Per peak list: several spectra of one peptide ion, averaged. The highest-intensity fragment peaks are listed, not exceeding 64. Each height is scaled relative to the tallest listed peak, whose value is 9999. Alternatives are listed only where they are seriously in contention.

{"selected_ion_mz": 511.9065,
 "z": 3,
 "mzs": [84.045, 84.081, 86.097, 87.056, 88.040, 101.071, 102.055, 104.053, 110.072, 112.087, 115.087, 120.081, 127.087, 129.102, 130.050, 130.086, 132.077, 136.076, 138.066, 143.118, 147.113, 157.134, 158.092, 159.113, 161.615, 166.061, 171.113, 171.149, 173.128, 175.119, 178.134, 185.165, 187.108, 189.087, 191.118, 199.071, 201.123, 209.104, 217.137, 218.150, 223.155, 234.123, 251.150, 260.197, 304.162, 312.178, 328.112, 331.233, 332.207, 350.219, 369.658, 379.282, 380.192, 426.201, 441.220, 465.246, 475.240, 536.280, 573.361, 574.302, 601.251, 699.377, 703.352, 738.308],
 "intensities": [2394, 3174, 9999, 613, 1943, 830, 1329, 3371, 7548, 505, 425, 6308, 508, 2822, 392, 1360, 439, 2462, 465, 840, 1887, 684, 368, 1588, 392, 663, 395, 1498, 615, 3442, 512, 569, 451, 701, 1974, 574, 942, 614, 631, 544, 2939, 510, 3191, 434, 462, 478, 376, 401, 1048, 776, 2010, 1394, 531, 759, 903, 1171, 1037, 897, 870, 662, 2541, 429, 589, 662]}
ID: HIVDAM[Oxidation]LHC[Carbamidomethyl]HER 0.99
Theoretical neutral mass: 1532.6977 Da; Explained intensity: 53%; Backbone bonds with an ion: 10 of 11; From protein: Undecaprenyl-phosphate 4-deoxy-4-formamido-L-arabinose transferase (arnC, P77757); Location: 169-180; Species: Escherichia coli
What each peak is: 84.05 [Imm-E-H2O], 86.10 [Imm-L/I], 88.04 [Imm-D], 102.06 [Imm-E], 104.05 [Imm-M], 110.07 [Imm-H], 112.09 [Imm-R-NH3], 158.09 [y(1)-NH3], 175.12 [y(1)], 223.16 [a(2)], 251.15 [b(2)], 304.16 [y(2)], 332.21 [b(3)-H2O], 350.22 [b(3)], 369.66 [y(5) 2+], 426.20 [y(6) 2+], 441.22 [y(3)], 465.25 [b(4)], 536.28 [b(5)], 601.25 [y(4)], 738.31 [y(5)]

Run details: The sample was obtained from Escherichia coli. The data were collected using HCD fragmentation.